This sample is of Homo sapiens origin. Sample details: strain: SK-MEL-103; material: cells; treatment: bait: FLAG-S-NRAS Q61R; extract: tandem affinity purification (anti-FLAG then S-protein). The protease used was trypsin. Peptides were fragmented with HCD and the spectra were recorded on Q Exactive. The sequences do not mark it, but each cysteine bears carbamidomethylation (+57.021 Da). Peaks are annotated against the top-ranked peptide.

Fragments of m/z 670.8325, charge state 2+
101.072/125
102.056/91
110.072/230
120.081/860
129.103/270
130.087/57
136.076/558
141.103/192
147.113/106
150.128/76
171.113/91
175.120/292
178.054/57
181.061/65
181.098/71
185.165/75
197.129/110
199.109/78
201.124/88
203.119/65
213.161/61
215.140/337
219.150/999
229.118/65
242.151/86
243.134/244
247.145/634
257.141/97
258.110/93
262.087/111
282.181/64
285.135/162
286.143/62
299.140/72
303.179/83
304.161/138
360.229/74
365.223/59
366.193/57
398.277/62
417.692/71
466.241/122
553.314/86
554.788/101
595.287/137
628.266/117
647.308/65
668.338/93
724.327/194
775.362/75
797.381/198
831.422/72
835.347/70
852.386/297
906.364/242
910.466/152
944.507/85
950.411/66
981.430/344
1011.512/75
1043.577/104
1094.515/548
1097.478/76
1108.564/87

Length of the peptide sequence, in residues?
A total of 10 residues.

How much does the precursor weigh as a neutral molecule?
1339.650 Da, i.e. (m/z − 1.00728) × 2.

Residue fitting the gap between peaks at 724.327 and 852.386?
The separation is 128.059, consistent with glutamine (Q) at residue mass 128.059.

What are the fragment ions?
y1 +R (175.120); y2 +Q (303.179); y3 +Y (466.241); y4 +E (595.287); y5 +E (724.327); y6 +Q (852.386); y7 +E (981.430); y8 +L (1094.515); b2 +FV (247.145); b3 +L (360.229); y6-H2O 2+ (417.692); a2 (219.150); int. VL-CO (185.165); int. VL (213.161); int. LE-CO (215.140); int. LE (243.134); int. EQ (258.110); imm. Q (101.072); imm. E (102.056); imm. F (120.081); imm. Y (136.076)

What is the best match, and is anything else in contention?
FVLEQEEYQR
Probability correct: 99%